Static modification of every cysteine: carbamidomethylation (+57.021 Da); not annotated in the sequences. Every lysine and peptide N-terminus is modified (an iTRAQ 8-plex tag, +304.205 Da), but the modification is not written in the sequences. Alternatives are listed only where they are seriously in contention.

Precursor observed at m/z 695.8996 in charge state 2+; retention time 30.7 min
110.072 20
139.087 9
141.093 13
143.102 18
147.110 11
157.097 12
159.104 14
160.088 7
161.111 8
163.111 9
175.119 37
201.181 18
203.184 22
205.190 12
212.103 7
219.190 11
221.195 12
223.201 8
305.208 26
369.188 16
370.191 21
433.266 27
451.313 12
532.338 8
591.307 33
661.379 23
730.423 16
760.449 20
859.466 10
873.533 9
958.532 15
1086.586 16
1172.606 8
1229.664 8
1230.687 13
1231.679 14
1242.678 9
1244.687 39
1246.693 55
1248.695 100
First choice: QVEVLTNQR
Posterior probability: 0.99
Mods: only the fixed ones | Elemental formula: C52[13C]7H103N18[15N]O19 | Monoisotopic mass: 1389.7883 Da | Precursor mass error: -2.6 ppm | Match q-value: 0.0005 | Measured neutral mass: 1389.785 Da | Residues the ladder does not order: T6-Q8
Ions assigned: 175.119 y1, 730.423 y6, 859.466 y7, 958.532 y8, 433.266 b1, 532.338 b2, 661.379 b3, 760.449 b4, 873.533 b5

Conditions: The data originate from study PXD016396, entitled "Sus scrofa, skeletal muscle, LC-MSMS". The sample was obtained from Sus scrofa domesticus. The proteins were cleaved with trypsin. Acquisition details: instrument Orbitrap Fusion, fragmentation HCD.